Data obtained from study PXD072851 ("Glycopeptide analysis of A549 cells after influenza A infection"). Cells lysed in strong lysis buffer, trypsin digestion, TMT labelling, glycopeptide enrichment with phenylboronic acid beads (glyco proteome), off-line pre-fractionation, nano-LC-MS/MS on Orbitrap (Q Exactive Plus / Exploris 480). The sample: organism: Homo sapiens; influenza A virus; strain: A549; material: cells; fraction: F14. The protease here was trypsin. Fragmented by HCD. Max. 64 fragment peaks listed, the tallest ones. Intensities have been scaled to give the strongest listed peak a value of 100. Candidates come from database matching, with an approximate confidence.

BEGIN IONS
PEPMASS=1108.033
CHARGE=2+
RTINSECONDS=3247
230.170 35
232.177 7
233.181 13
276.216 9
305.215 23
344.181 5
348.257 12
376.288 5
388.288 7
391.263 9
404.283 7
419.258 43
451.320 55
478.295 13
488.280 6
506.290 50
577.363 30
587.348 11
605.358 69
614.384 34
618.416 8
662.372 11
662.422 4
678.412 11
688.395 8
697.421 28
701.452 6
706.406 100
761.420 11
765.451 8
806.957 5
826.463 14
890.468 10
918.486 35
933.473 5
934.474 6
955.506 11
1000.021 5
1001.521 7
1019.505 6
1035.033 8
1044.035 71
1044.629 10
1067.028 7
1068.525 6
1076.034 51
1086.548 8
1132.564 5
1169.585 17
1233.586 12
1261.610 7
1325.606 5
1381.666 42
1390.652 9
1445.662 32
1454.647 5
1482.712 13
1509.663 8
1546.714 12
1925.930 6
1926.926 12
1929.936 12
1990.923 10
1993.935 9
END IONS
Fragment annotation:
mz,ion
305.22,intact tag
391.26,a_1
419.26,b_1
451.32,y_1
478.30,a_2
488.28,b_2-H2O
506.29,b_2
577.36,a_3
587.35,b_3-H2O
605.36,b_3
614.38,y_2
678.41,a_4
688.40,b_4-H2O
697.42,y_3-CH4SO
706.41,b_4
761.42,y_3
826.46,y_4-CH4SO
890.47,y_4
918.49,b_6
955.51,y_5-CH4SO
1001.52,b_7-CH4SO
1019.51,y_5
1076.03,p-CH4SO++
1086.55,y_6-CH4SO
1132.56,b_8-CH4SO
1233.59,y_7-CH4SO
1261.61,b_9-CH4SO
1325.61,b_9
1390.65,b_10-CH4SO
1445.66,y_9-CH4SO
1454.65,b_10
1509.66,y_9
1546.71,y_10-CH4SO
Rank 1: (+304.21)-NSVTPDM(+15.99)MEEM(+15.99)YK(+304.21)
Est. probability: 55%
Alternatives: (+304.21)-NSVTPDMM(+15.99)EEM(+15.99)YK(+304.21) (confidence 40%)
The fragments leave the site open.